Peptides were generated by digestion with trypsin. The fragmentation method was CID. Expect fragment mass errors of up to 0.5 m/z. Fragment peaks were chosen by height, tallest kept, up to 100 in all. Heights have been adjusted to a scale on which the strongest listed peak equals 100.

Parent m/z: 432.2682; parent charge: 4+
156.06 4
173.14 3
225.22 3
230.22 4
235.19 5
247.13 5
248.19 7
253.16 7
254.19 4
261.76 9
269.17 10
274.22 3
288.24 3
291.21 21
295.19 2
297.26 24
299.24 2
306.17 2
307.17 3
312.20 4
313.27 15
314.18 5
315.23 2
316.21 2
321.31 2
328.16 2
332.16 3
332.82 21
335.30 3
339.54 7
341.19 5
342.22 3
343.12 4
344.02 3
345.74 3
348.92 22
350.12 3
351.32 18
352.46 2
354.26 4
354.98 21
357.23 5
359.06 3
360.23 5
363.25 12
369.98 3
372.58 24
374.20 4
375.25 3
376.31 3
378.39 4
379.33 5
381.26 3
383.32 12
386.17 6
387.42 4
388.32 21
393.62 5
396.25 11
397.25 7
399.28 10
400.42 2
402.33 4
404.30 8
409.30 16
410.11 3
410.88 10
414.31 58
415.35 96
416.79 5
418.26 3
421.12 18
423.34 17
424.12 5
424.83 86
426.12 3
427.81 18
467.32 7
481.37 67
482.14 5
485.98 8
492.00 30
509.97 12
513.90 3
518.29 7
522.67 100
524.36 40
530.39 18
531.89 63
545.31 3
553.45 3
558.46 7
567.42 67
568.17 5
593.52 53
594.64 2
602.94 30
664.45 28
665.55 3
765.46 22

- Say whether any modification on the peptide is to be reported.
  Yes. Present: a TMT 6/10/11-plex tag on the N-terminus and a TMT 6/10/11-plex tag on K1.

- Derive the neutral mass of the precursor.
  The expression (m/z − 1.00728) × 4 evaluates to 1725.044 Da.

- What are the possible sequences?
  (+229.16)-K(+229.16)NFLTAAIRPH, 0.99

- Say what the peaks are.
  {"y2": 253.16, "y3": 409.30, "y4": 522.67, "y4(2+)": 261.76, "y5": 593.52, "y5(2+)": 297.26, "y6": 664.45, "y6(2+)": 332.82, "y7": 765.46, "y7(2+)": 383.32, "b2(2+)": 351.32, "b3(2+)": 424.83, "b4(2+)": 481.37, "b5(2+)": 531.89, "b6(2+)": 567.42, "b7(2+)": 602.94, "y3 M+1": 410.11, "y5 M+1": 594.64, "y6 M+1": 665.55}